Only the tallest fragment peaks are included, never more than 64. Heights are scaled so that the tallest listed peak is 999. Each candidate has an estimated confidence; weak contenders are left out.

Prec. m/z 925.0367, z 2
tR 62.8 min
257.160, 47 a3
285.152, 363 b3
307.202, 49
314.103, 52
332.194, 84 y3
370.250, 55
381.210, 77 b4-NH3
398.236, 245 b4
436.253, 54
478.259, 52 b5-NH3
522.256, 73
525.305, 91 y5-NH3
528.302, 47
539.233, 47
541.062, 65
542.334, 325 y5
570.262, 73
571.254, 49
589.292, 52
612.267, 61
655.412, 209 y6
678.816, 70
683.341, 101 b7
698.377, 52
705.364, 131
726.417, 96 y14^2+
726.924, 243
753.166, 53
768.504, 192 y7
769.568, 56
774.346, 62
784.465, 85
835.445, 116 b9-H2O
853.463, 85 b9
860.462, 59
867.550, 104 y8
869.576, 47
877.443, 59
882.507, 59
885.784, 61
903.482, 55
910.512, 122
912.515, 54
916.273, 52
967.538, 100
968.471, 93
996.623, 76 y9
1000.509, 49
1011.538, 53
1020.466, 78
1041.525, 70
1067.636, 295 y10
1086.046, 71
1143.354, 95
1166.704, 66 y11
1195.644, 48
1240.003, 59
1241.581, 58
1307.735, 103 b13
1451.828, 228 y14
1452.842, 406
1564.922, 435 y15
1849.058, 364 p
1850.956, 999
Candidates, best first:
1) GNLLPGMVAEVLLPLNAK, probability 0.99
Modifications: none
Elemental formula: C84H145N21O23S
Error: +2.5 ppm
Explained intensity: 47%
Cleavages seen: 10 of 17
Precursor neutral mass: 1848.059 Da

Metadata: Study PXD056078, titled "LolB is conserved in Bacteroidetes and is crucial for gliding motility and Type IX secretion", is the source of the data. The sample comes from Flavobacterium johnsoniae. Protein cleavage by trypsin. The experiment used timsTOF Pro as its mass spectrometer.